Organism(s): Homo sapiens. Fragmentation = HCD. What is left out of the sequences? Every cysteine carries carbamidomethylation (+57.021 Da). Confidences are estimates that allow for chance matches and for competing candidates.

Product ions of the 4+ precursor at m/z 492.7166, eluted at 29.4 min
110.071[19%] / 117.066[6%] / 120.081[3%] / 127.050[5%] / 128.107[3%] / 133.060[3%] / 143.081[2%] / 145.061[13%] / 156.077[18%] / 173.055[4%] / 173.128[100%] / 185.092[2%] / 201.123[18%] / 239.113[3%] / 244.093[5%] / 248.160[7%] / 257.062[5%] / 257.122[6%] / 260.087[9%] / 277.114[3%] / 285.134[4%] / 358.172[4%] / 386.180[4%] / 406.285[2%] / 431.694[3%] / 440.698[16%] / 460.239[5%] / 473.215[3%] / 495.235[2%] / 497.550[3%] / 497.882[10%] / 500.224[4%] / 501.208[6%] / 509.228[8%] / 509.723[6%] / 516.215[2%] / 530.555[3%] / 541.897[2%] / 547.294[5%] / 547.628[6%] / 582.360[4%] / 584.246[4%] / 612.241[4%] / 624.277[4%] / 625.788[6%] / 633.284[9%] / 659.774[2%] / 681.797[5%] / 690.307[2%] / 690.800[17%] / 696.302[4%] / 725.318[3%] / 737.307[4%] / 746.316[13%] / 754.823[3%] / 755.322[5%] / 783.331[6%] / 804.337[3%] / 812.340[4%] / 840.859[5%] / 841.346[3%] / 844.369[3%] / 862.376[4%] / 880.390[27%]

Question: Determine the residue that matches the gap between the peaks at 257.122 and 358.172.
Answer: The distance between the peaks is 101.050, which fits the residue mass of threonine (T), 101.048.

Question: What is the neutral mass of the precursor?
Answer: 1966.837 Da, the result of (m/z minus 1.00728) times 4.

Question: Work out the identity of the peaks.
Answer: {"110.071": "Imm-H", "117.066": "SG-CO internal", "120.081": "Imm-F", "127.050": "SG-H2O internal", "145.061": "SG internal", "156.077": "y1", "173.055": "GD internal", "173.128": "a2", "185.092": "PS internal", "201.123": "b2", "239.113": "y2-H2O", "244.093": "DQ internal", "257.122": "y2", "260.087": "SGD internal", "285.134": "FH internal", "358.172": "y3", "386.180": "TFH internal", "431.694": "y9-H2O^2+", "440.698": "y9^2+", "495.235": "y4", "500.224": "y10-H2O^2+", "501.208": "DTFH internal", "509.228": "y10^2+", "541.897": "y15^3+", "624.277": "y12-H2O^2+", "633.284": "y12^2+", "681.797": "y13-H2O^2+", "690.800": "y13^2+", "696.302": "y7", "737.307": "b15^2+", "746.316": "y14-NH3^2+", "754.823": "y14^2+", "755.322": "y14^2+ M+1", "783.331": "y8", "804.337": "b8", "812.340": "y15^2+", "840.859": "y16^2+", "862.376": "y9-H2O", "880.390": "y9"}

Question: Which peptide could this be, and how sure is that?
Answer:
1. SLSGDQDTFHPSGGSHTTH [high]

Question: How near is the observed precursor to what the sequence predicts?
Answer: Against the calculated m/z of 492.7174, the error is -1.6 ppm.